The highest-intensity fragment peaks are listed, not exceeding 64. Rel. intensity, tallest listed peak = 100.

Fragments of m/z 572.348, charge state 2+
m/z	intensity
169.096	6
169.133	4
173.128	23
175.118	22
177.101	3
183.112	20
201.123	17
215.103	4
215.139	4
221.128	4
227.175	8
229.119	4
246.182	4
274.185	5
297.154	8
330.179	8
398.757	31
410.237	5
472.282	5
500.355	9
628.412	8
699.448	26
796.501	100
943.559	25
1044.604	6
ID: VTFPAQLIVR
How sure: 0.99
Runners-up: none
PTMs: none | Formula: C54H90N14O13 | Calculated mass: 1142.6812 Da | Cleavages seen: 8 of 9 | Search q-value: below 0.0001 | Protein: HTH-type transcriptional regulator PtxS (ptxS, G3XD97) | Protein positions: 324-333 | Taxon: Pseudomonas aeruginosa | Neutral mass: 1142.681 Da | Residues whose order the peaks leave open: none
Peak labels:
796.50 y7
398.76 y7 2+
699.45 y6
943.56 y8
173.13 a2
175.12 y1
183.11 b2-H2O
201.12 b2
500.36 y4
297.15 PAQ internal
628.41 y5
227.18 LI internal
330.18 b3-H2O
1044.60 y9
169.10 PA internal
410.24 PAQL internal
472.28 y8 2+
274.19 y2

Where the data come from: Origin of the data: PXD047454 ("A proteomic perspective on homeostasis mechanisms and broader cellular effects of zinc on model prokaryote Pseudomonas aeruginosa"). Sample species: Pseudomonas aeruginosa PAO1. The peptides come from proteins digested with trypsin. Measurements were performed with Q Exactive as the instrument.